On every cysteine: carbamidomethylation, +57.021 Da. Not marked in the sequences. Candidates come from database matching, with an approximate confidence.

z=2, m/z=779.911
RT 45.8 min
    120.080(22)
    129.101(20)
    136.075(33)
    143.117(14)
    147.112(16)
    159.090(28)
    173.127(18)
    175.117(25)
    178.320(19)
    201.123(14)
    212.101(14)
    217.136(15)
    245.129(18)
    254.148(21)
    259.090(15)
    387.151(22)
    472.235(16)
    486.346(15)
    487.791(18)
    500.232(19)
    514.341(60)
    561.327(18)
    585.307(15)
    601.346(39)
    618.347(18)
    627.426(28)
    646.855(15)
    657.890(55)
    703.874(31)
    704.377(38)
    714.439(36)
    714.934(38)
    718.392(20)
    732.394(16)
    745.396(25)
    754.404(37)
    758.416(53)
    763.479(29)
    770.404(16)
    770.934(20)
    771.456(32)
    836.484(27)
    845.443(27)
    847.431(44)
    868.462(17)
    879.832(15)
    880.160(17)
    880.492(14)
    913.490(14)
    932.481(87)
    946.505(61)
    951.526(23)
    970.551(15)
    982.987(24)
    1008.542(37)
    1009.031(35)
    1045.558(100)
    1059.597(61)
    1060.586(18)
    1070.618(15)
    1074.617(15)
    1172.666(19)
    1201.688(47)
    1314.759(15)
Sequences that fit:
1. GAEELLVESELIEK - 0.90
PTMs: none | Intensity explained: 17% | Cleavages seen: 6 of 13 | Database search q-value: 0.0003 | Measured neutral mass: 1557.807 Da
Matched peaks:
ion	m/z
y1	147.112
y6	718.392
y7	847.431
y8	946.505
y9	1059.597
y10	1172.666
b4	387.151
b5	500.232
y1-18	129.101
a5	472.235

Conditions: Digestion enzyme: trypsin. Fragmentation was carried out by HCD, with LTQ Orbitrap Elite as the instrument.